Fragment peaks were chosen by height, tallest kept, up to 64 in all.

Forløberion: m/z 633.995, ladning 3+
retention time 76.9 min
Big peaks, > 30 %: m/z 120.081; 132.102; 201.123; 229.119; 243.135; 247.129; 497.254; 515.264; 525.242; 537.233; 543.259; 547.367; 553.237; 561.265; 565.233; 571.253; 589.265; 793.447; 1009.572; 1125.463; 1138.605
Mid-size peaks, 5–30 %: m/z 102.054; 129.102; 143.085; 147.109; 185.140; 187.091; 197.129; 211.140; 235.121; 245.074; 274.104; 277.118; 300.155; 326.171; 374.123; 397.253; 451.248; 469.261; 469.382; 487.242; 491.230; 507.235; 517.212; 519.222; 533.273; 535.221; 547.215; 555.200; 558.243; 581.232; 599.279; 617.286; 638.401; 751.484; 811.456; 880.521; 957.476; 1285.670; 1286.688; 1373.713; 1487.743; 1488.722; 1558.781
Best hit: LDIADSFEEELIQHLK
Conf.: 99%
Modifications: none
Elemental formula: C85H134N20O29
Calculated monoisotopic mass: 1898.9626 Da
Share of listed intensity explained: 25%
Bonds covered: 10 of 15
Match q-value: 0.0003
Peak annotations:
ion	m/z
a2	201.123
b2	229.119
y9	1138.605
imm(F)	120.081
y8	1009.572
y5	638.401
y13	1558.781
y7	880.521
y6	751.484
y3	397.253
y12	1487.743
y1-H2O	129.102
int. DIA	300.155
int. ADS	274.104
y10	1285.670

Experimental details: Cleavage enzyme: trypsin.